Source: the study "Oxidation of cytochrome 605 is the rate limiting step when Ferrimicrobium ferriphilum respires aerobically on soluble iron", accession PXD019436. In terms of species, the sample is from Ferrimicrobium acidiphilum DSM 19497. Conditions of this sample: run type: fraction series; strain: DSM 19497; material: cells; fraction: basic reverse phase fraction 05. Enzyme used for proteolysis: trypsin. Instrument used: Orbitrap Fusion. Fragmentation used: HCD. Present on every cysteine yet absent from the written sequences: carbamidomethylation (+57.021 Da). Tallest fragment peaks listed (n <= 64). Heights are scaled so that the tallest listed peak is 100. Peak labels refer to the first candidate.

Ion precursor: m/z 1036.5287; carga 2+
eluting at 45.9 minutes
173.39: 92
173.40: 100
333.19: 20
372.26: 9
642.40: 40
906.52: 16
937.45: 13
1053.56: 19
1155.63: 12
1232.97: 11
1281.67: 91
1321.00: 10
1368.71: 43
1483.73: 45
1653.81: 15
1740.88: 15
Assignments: 333.19 (y3), 642.40 (y6), 906.52 (y8), 1053.56 (y9), 1281.67 (y11), 1368.71 (y12), 1483.73 (y13), 1653.81 (y15), 1740.88 (y16)
First choice: IAFSGLDSPMFTYPLVGTR - secure, 99%
Modifications: none; Calculated mass: 2071.0448 Da; Intensity explained: 55%; Bonds covered: 9 of 18; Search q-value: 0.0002; Source protein: Glycosyltransferase RgtA/B/C/D-like domain-containing protein (FEAC_29130, A0A0D8FQC8); Protein positions: 562-580; Specificity: one end was not made by the enzyme